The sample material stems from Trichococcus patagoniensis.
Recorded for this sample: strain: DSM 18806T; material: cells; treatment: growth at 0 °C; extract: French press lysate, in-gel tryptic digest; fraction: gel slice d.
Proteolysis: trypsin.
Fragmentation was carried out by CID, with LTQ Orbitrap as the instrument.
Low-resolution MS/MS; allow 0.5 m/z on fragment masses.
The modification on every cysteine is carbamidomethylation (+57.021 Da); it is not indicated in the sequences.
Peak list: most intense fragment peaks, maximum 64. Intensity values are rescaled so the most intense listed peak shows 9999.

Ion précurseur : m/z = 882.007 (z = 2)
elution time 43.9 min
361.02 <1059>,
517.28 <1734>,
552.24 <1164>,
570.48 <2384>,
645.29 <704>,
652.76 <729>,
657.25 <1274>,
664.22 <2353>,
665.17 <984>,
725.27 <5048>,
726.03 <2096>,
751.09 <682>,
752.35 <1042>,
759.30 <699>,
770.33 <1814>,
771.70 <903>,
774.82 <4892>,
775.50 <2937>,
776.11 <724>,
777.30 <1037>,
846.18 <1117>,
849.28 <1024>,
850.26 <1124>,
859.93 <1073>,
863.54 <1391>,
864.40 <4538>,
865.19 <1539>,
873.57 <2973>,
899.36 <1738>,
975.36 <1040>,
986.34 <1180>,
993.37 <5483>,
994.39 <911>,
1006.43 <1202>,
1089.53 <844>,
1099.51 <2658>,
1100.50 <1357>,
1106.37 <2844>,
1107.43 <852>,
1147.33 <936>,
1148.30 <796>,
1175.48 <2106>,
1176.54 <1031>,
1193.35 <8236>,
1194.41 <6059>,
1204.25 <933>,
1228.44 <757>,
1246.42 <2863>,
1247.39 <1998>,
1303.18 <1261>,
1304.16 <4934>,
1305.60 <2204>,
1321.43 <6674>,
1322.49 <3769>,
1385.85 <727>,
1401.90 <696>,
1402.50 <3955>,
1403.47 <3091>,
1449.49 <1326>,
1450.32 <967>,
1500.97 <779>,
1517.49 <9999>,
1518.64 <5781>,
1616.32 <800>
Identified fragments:
- b14, 1517.49
- y11, 1193.35
- y12, 1321.43
- y11 isotope, 1194.41
- b14 isotope, 1518.64
- y9, 993.37
- y13++, 725.27
- y14++, 774.82
- y8, 864.40
- b13, 1402.50
- y12 isotope, 1322.49
- b13 isotope, 1403.47
- b11, 1246.42
- y10, 1106.37
- b10, 1099.51
- y6, 664.22
- y11-H2O, 1175.48
- b11 isotope, 1247.39
- b7, 770.33
- b8, 899.36
- y5, 517.28
- b10 isotope, 1100.50
- y13, 1449.49
- b6, 657.25
- b9, 986.34
- b5-H2O, 552.24
- y3, 361.02
- b7-H2O, 752.35
- y9-H2O, 975.36
- y7, 777.30
- y11-H2O isotope, 1176.54
- y6 isotope, 665.17
- y13 isotope, 1450.32
- y9 isotope, 994.39
- y10 isotope, 1107.43
- y10-NH3, 1089.53
- b11-H2O, 1228.44
- b13-NH3, 1385.85
Potential peptides:
#1 TLVKQSIESLFGVDVK (confidence 99%)
Intensity explained: 74% | Protein match: Large ribosomal subunit protein uL23 (rplW, A0A2T5IPA0) | Organism: Trichococcus patagoniensis | Precursor neutral mass: 1761.999 Da | Stretches of unproven order: T1-L2, G12-V13, V15-K16